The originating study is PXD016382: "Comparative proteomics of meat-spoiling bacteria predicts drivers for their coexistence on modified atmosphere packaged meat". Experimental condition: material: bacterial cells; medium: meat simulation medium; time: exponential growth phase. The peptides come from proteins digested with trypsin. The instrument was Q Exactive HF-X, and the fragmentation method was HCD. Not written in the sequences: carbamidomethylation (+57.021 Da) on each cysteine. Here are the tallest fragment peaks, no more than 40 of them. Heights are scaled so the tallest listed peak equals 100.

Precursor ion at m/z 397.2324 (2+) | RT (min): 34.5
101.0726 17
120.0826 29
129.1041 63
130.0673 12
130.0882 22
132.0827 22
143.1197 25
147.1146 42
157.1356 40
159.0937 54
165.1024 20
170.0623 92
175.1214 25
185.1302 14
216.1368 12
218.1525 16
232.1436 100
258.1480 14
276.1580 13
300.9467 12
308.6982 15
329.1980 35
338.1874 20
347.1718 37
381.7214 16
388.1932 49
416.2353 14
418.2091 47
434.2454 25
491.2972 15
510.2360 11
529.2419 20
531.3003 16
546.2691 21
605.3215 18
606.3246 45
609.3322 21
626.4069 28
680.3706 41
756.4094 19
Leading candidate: LADLYAK
Confidence: moderate, 65%
Next best: IADLYAK (very low, 30%)
Interpreted peaks (best match): 129.1041 [y1-H2O], 147.1146 [y1], 680.3706 [y6], 157.1356 [a2], 130.0882 [y1-NH3], 609.3322 [y5], 218.1525 [y2], 185.1302 [b2]